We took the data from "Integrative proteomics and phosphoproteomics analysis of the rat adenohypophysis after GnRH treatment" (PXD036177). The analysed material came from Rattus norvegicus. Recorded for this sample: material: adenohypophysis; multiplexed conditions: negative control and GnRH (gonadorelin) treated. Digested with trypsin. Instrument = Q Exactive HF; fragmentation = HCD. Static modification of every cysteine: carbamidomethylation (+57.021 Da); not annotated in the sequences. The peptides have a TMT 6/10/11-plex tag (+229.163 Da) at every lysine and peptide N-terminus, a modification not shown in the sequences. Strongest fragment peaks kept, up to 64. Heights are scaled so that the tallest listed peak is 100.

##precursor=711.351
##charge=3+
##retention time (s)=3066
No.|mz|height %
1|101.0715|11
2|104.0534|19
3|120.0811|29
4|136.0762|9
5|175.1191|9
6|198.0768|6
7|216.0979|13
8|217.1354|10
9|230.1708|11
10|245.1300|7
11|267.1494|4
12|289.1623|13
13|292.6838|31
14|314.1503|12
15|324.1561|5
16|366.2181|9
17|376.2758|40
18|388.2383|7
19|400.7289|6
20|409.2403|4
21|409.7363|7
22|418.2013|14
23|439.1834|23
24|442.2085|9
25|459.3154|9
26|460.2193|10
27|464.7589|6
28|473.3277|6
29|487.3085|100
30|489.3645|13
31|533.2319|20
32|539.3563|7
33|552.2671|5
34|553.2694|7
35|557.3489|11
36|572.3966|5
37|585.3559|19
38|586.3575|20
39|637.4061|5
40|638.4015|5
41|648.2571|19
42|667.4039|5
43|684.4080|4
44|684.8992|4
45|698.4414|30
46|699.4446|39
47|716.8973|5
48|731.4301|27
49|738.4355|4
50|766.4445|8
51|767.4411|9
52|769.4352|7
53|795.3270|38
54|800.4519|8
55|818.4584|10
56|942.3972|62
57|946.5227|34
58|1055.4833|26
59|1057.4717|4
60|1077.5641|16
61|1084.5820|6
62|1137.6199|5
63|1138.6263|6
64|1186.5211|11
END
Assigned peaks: y1 = 175.1191; y2 = 289.1623; y3 = 418.2013; y4 = 533.2319; y5 = 648.2571; y6 = 795.3270; y7 = 942.3972; y8 = 1055.4833; y9 = 1186.5211; b2 = 388.2383; b3 = 487.3085; b5 = 731.4301; b6 = 818.4584; b7 = 946.5227; b8 = 1077.5641; b6-H2O = 800.4519; a3 = 459.3154; internal-SQ = 216.0979; internal-PF-CO = 217.1354; internal-PF = 245.1300; internal-PFSQ = 460.2193; Q immonium = 101.0715; M immonium = 104.0534; F immonium = 120.0811; intact tag = 230.1708
Match: TGVPFSQMIFFDDENR
ID confidence: secure, 99%
Could also be: none found
Calculated monoisotopic mass: 2131.0247 Da
Share of listed intensity explained: 57%
Backbone bonds with an ion: 13 of 15
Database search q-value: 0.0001
Residues whose order the peaks leave open: T1-G2, P4-F5